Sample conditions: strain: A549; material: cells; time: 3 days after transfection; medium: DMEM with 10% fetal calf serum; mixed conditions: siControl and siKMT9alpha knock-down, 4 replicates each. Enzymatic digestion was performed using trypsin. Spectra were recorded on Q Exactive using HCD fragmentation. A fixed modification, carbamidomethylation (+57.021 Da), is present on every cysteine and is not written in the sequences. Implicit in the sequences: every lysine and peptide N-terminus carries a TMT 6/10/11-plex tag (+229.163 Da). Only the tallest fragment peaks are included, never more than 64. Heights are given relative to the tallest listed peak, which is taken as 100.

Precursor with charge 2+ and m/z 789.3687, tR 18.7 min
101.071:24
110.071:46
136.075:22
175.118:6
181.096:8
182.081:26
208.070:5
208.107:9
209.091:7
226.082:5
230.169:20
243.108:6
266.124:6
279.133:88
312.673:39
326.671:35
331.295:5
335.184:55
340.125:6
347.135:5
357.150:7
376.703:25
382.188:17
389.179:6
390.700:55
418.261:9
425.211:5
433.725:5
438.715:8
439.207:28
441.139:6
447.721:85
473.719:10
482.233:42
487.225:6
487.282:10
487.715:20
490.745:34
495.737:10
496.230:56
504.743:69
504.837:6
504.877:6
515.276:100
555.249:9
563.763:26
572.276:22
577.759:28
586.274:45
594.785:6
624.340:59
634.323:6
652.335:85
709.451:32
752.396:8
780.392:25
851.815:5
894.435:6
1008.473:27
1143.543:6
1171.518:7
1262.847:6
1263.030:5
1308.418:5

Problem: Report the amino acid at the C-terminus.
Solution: Tyrosine, written Y.

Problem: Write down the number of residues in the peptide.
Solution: 12 residues.

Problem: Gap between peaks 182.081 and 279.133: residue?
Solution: A difference of 97.052 is observed; it matches proline (P), residue mass 97.053.

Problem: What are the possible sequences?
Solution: {"GGGNHQNNYQPY": "secure, 99%"}

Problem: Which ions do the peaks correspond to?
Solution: y1 +Y (182.081), y2 +P (279.133), b4 (515.276), b5 +H (652.335), b6 +Q (780.392), b6++ (390.700), b7 +N (894.435), b7++ (447.721), b8 +N (1008.473), b8++ (504.743), b9++ +Y (586.274), y3-H2O (389.179), b5-H2O (634.323), b6-NH3++ (382.188), b7-H2O++ (438.715), b7-NH3++ (439.207), b8-H2O++ (495.737), b8-NH3++ (496.230), b9-NH3++ (577.759), a4 (487.282), a5 (624.340), a6 (752.396), internal QN (243.108), internal HQ (266.124), internal QNN (357.150), immonium Q (101.071), immonium H (110.071), immonium Y (136.075), tag ion (230.169)

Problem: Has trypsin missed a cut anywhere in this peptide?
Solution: There are none.

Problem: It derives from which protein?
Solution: Heterogeneous nuclear ribonucleoprotein D-like (HNRNPDL, O14979), residues 409 to 420.

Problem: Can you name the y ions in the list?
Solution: y1 and y2.

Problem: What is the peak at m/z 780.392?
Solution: m/z 780.392, ion b6, the first 6 residues (GGGNHQ), charge 1+.